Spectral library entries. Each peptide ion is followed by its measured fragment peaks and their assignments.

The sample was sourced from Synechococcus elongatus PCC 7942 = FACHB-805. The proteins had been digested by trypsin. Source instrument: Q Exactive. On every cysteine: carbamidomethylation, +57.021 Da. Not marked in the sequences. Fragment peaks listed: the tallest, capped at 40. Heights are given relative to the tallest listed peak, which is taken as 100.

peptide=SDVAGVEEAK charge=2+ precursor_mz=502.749
-----
102.06   13 <imm(E)>,
110.07   17,
115.05   26,
129.10   84 <y1-H2O+>,
130.09   20 <y1-NH3+>,
131.08   16,
143.12   31 <int VA-CO>,
147.11   35 <y1+>,
157.06   60,
157.10   22 <int GV>,
158.09   12,
171.08   11,
171.11   17 <int VA>,
175.07   49 <a2+>,
175.12   56,
187.07   14,
187.11   21,
198.09   11,
200.14   14 <y2-H2O+>,
203.07   95 <b2+>,
218.15   53 <y2+>,
228.13   26 <int VAG>,
259.09   19 <int EE>,
271.18   12,
302.13   51 <b3+>,
329.18   37 <y3-H2O+>,
330.13   15 <int EEA>,
347.19   24 <y3+>,
357.18   14 <int AGVE>,
458.22   18 <y4-H2O+>,
476.24   31 <y4+>,
486.22   12,
527.33   32,
529.27   15,
575.30   16 <y5+>,
577.26   12,
632.32   81 <y6+>,
676.32   21,
703.36   100 <y7+>,
802.43   18 <y8+>
-----
Probability: 0.99

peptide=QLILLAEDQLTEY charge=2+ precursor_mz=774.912
-----
101.07   34 <a1+>,
102.06   34 <imm(E)>,
120.08   100,
129.07   8,
133.06   12,
136.08   70 <imm(Y)>,
165.05   20,
182.08   58 <y1+>,
183.15   34,
189.12   15,
196.14   14,
197.13   51,
199.18   25 <int LI-CO>,
201.09   25 <int AE>,
203.10   46 <int TE-CO>,
211.14   39,
213.09   9 <int TE-H2O>,
214.15   49 <a2+>,
224.14   20 <b2-H2O+>,
225.12   16 <b2-NH3+>,
227.07   13,
227.18   28 <int LI>,
231.10   58 <int TE>,
242.15   70 <b2+>,
244.09   42 <int DQ>,
247.11   39,
258.12   9,
282.18   49,
293.11   77 <y2-H2O+>,
325.19   14,
338.21   31 <b3-NH3+>,
353.22   27,
355.23   65 <b3+>,
361.14   30,
423.29   14,
450.31   19 <b4-H2O+>,
451.29   18 <b4-NH3+>,
468.32   30 <b4+>,
581.40   9 <b5+>,
652.44   14 <b6+>
-----
Probability: 0.99

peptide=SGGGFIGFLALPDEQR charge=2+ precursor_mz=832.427
-----
120.08   65 <imm(F)>,
175.12   25 <y1+>,
177.10   8 <int GF-CO>,
205.10   8 <int GF>,
213.09   7 <int PD>,
229.15   20,
233.16   10 <int FI-CO>,
241.09   10 <b4-H2O+>,
245.11   10,
247.11   12,
259.10   28 <b4+>,
261.16   7 <int FI>,
291.14   11,
303.18   36 <y2+>,
304.13   15,
318.18   17 <int GFI>,
319.14   8 <int GGGF>,
327.17   19,
343.14   13,
360.17   8,
361.15   22,
378.18   50 <a5+>,
388.16   27 <b5-H2O+>,
389.22   11 <int GFLA>,
406.17   38 <b5+>,
432.22   43 <y3+>,
445.18   10,
446.24   8,
474.23   10,
491.26   13,
501.25   7 <b6-H2O+>,
558.27   7 <b7-H2O+>,
627.27   22 <y5-NH3+>,
644.30   75 <y5+>,
757.38   34 <y6+>,
828.42   52 <y7+>,
941.50   38 <y8+>,
1088.57   23 <y9+>,
1145.59   100 <y10+>,
1258.68   23 <y11+>
-----
Probability: 0.99